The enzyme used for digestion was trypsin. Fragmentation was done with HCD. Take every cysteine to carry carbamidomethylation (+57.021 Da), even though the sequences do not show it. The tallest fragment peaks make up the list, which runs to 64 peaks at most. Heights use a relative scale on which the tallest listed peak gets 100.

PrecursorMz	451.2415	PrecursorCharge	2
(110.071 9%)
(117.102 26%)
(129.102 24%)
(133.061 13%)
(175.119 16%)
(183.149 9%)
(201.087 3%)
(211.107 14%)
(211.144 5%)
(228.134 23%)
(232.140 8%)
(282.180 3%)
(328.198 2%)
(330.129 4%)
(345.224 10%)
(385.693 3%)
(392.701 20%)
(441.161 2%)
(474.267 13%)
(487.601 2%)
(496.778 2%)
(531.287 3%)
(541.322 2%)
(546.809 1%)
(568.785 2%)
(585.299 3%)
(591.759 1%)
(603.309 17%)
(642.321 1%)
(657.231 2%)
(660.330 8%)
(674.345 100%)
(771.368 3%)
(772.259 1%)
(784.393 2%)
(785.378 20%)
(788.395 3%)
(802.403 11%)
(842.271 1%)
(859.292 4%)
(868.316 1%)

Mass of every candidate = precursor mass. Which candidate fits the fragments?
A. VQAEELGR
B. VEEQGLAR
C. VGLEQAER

Answer: A
Matches among the b and y ions: 8 for A, 2 for B and 2 for C.

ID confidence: very strong
Peak assignments:
| m/z | ion |
|---|---|
| 175.119 | y1 |
| 232.140 | y2 |
| 345.224 | y3 |
| 474.267 | y4 |
| 603.309 | y5 |
| 674.345 | y6 |
| 802.403 | y7 |
| 228.134 | b2 |
| 328.198 | y3-NH3 |
| 585.299 | y5-H2O |
| 784.393 | y7-H2O |
| 785.378 | y7-NH3 |
| 392.701 | y7-H2O(2+) |
| 211.107 | b2-NH3 |
| 201.087 | int(AE) |
| 330.129 | int(AEE) |